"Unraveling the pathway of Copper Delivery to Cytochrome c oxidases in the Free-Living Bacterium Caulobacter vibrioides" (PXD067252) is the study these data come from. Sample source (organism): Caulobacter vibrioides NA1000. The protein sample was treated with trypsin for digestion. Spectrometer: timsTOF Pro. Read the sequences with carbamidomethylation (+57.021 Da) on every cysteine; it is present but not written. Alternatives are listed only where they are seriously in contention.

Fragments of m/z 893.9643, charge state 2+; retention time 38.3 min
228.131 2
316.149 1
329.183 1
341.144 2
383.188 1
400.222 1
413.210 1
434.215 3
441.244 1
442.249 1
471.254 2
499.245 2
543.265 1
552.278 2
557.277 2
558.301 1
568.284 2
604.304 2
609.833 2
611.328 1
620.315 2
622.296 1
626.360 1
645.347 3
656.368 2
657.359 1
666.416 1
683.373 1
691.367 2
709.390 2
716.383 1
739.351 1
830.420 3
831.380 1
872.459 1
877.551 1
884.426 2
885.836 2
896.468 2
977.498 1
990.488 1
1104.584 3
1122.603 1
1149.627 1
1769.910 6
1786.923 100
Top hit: EGGLAAAINALDAHGGPPR (confidence 0.60)
Observed mass: 1785.914 Da
Ion assignments: a6 471.254 | b6 499.245 | b7-H2O 552.278 | y6 620.315 | b8 683.373 | y7 691.367 | prec 1786.923